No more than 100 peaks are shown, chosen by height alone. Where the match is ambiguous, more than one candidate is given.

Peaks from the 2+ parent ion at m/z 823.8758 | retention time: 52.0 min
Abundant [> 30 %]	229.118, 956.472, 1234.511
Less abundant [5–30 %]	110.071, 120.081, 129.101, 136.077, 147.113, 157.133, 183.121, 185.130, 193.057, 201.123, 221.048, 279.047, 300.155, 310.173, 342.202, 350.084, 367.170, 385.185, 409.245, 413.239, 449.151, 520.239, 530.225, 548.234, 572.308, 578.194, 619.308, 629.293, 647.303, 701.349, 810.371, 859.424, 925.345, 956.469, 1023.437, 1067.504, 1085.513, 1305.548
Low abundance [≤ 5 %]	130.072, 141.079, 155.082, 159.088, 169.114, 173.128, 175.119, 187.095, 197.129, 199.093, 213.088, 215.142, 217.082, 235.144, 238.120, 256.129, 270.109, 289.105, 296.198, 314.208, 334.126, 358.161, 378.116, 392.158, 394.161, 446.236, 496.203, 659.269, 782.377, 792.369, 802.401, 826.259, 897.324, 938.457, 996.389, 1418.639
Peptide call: LDIAC(+45.99)EPGTEYVYK (prob. 99%)
Chemical formula: C73H111N15O24S2
Theoretical neutral mass: 1645.7368 Da
Intensity explained: 71%
Bonds covered: 12 of 13
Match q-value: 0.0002
Measured neutral mass: 1645.737 Da
Order not shown by the fragments: L1-D2
Peaks accounted for: {"147.11": "y(1)", "310.17": "y(2)", "409.25": "y(3)", "572.31": "y(4)", "701.35": "y(5)", "802.40": "y(6)", "859.42": "y(7)", "956.47": "y(8)", "1085.51": "y(9)", "1234.51": "y(10)", "1305.55": "y(11)", "1418.64": "y(12)", "229.12": "b(2)", "342.20": "b(3)", "413.24": "b(4)", "129.10": "y(1)-H2O", "938.46": "y(8)-H2O", "1067.50": "y(9)-H2O", "201.12": "a(2)", "314.21": "a(3)", "155.08": "int(PG)", "157.13": "int(IA-CO)", "185.13": "int(IA)", "238.12": "int(PGT-H2O)", "256.13": "int(PGT)", "279.05": "int(C(+45.99)E)", "300.16": "int(DIA)", "334.13": "int(IAC(+45.99))", "350.08": "int(AC(+45.99)E)", "394.16": "int(TEY)", "449.15": "int(DIAC(+45.99))", "548.23": "int(PGTEY)", "647.30": "int(PGTEYV)", "136.08": "Imm-Y"}

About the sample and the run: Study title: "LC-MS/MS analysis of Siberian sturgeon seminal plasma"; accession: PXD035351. Organism: Acipenser baerii. Recorded for this sample: material: seminal plasma; treatment: LH-RH injection. Proteins were digested with trypsin. Source instrument: Orbitrap Exploris 480.